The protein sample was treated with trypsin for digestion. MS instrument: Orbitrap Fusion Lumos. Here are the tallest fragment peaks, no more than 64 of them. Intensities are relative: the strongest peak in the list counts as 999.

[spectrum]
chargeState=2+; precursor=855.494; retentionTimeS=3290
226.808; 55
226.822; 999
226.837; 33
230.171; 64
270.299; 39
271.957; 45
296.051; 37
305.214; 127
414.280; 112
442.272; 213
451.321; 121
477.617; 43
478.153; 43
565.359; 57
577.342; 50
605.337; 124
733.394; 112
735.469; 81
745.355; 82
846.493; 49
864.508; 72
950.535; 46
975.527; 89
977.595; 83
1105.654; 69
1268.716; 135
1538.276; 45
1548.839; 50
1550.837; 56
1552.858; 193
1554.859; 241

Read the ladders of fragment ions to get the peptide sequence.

The neutral mass of the precursor (m/z 855.494, 2+) is 1708.973 Da.

From a start of water plus a proton (19.018), the y ions read from the C-terminal end:
y1 451.321: +432.303 = K(+304.21)
y2 565.359: +114.038 = N
y4 735.469: +170.110 = a gap consistent with A + V, or G + L/I
y5 864.508: +129.039 = tentatively E
y6 977.595: +113.087 = L/I
y(n) 1105.654: +128.059 = a gap consistent with Q, or A + G
y(n) 1268.716: +163.062 = Y
Subtract the last y ion from the whole peptide (MH+): 441.26 = H with the terminal +304.21

b-ion series, N-terminus onward, starting at 1.007 (a proton):
b1 442.272: +441.265 = H with the terminal +304.21
b2 605.337: +163.065 = Y
b(n) 733.394: +128.057 = a gap consistent with Q, or A + G
b(n) 975.527: +242.133 = a gap consistent with E + L/I

Together the steps give (tmtpro)-HY(128.057 Da)L(129.039 Da)(170.110 Da)NK(tmtpro), with each open stretch written as its mass. Read L as L or I.

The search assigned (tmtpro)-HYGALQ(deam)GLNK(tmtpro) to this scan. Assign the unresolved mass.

Gap 128.057 -> GA (128.059)
Gap 129.039 -> Q(deam) (129.043)
Gap 170.110 -> GL (170.106)
Peptide mass: 1708.976 Da (calculated).

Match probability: 0.99
What each peak is: b1 at 442.272, y9 at 1268.716, tag ion at 305.214, b2 at 605.337, y1 at 451.321, b4 at 733.394, a1 at 414.280, b6 at 975.527, y6 at 977.595, y4 at 735.469, y5 at 864.508, y8 at 1105.654, y2 at 565.359, a2 at 577.342